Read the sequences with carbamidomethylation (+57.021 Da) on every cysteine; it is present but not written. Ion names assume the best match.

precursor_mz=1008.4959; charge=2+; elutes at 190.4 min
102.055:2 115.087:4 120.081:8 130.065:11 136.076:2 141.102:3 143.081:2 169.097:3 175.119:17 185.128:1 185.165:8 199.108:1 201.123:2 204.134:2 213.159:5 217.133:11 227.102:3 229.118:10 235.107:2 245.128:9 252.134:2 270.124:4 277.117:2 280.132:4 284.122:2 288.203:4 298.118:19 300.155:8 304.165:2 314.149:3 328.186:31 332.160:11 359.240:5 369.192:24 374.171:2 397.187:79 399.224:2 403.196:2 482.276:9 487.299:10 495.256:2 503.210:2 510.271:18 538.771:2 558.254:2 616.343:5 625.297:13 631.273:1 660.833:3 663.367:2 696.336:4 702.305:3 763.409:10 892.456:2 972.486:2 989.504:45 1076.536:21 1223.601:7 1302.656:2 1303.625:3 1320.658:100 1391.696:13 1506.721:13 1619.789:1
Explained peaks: 175.119 (y1 +R) | 288.203 (y2 +I) | 359.240 (y3 +A) | 487.299 (y4 +Q) | 616.343 (y5 +E) | 763.409 (y6 +F) | 892.456 (y7 +E) | 989.504 (y8 +P) | 495.256 (y8(2+)) | 1076.536 (y9 +S) | 538.771 (y9(2+)) | 1223.601 (y10 +F) | 1320.658 (y11 +P) | 660.833 (y11(2+)) | 1391.696 (y12 +A) | 1506.721 (y13 +D) | 298.118 (b2 +[-17.0265]-QW) | 397.187 (b3 +V) | 510.271 (b4 +I) | 625.297 (b5 +D) | 696.336 (b6 +A) | 972.486 (y8-NH3) | 1302.656 (y11-H2O) | 1303.625 (y11-NH3) | 270.124 (a2) | 369.192 (a3) | 482.276 (a4) | 141.102 (int AP-CO) | 169.097 (int AP) | 185.128 (int AI) | 185.165 (int VI-CO) | 199.108 (int PE-CO) | 201.123 (int ID-CO) | 213.159 (int VI) | 217.133 (int PF-CO) | 227.102 (int PE) | 229.118 (int ID) | 235.107 (int FS) | 245.128 (int PF) | 277.117 (int EF) | 284.122 (int DAP) | 300.155 (int IDA) | 314.149 (int PFS-H2O) | 328.186 (int VID) | 332.160 (int PFS) | 374.171 (int PEF) | 399.224 (int VIDA) | 403.196 (int APFS) | 503.210 (int PEFE) | 558.254 (int PFSPE) | 631.273 (int PEFEQ) | 702.305 (int PEFEQA) | 102.055 (imm E) | 120.081 (imm F)
Likeliest peptide: [-17.0265]-QWVIDAPFSPEFEQAIR - 0.99
Modified residues: cyclisation to pyroglutamate on the N-terminus; Molecular formula: C95H134N22O27; Calculated monoisotopic mass: 2014.9789 Da; Matched intensity: 95%; Backbone bonds with an ion: 15 of 16; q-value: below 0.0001; Source protein: Phosphoenolpyruvate synthase (ppsA, A0ABR4RGW5); Location: 87-103; Taxon: Bordetella bronchiseptica; Measured neutral mass: 2014.977 Da; Order not fixed by the main ion series: Q1-W2

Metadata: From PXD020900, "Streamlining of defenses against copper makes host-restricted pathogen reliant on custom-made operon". The sample derives from Bordetella bronchiseptica. Sample conditions: material: cells; medium: Stainer-Scholte medium. Protein cleavage by trypsin. Instrument: Q Exactive.